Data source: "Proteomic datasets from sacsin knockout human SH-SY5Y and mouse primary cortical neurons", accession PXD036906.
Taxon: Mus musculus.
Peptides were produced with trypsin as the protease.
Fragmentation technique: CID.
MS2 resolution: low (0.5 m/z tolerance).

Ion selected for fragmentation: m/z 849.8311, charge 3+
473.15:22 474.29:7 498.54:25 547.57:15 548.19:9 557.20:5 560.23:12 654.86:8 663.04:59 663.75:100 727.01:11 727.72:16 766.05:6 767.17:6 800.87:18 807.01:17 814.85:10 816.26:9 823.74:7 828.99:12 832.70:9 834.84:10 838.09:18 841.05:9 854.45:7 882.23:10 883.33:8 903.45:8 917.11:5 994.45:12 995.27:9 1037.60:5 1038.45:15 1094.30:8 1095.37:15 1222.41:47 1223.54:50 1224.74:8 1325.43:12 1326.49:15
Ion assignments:
473.15: y2+
560.23: y3+
816.26: y5+
917.11: y6+
1325.43: y10+
663.75: y10++
727.72: y11++
557.20: b3+
767.17: b5+
882.23: b6+
1222.41: b9+
994.45: b16++
1038.45: b17++
807.01: b13-H2O++
474.29: y2+ isotope
Possible peptides:
  (tmt)-LDVPLDLVQPPTITQQSPK(tmt) (confident, 99%)
Modifications: a TMT 6/10/11-plex tag on the N-terminus and a TMT 6/10/11-plex tag on K19
Calculated monoisotopic mass: 2546.4725 Da
Error: -0.4 ppm
Matched intensity: 45%
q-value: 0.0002
Protein match: Neuronal cell adhesion molecule (Nrcam, Q810U4)
Protein's organism: Mus musculus
Cleavage: one end was not made by the enzyme
Residues the ladder does not order: L1-V3, P4-L5, L7-V8, P10-I13, P18-K19